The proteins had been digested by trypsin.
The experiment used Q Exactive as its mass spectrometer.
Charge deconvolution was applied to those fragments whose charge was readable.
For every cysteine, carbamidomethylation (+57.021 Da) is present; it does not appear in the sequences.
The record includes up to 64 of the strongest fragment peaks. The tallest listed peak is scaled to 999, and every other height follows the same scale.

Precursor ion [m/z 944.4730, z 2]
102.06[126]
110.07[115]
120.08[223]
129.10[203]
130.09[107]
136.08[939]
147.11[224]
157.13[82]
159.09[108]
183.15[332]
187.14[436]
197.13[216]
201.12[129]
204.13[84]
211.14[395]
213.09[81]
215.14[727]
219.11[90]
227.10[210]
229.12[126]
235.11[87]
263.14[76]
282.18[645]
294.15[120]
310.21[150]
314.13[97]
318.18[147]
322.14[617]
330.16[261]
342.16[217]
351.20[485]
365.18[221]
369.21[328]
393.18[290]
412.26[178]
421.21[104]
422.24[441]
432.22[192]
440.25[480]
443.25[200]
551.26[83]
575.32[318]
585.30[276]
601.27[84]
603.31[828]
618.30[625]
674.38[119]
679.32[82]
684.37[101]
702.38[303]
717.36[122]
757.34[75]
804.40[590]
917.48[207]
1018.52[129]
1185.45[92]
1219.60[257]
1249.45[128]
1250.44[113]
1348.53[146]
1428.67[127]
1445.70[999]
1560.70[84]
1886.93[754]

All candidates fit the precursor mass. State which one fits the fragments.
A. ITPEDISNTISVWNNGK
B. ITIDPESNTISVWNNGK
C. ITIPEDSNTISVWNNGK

It is B, ITIDPESNTISVWNNGK.

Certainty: 99%
What each peak is:
102.06: Imm-E
129.10: y1-18
130.09: y1-17
147.11: y1
159.09: Imm-W
187.14: a2
197.13: b2-18
204.13: y2
215.14: b2
310.21: b3-18
314.13: int PES
318.18: y3
330.16: int TID
432.22: y4
443.25: b4
601.27: y5-17
618.30: y5
717.36: y6
804.40: y7
917.48: y8
1018.52: y9
1219.60: y11
1428.67: y13-17
1445.70: y13
1560.70: y14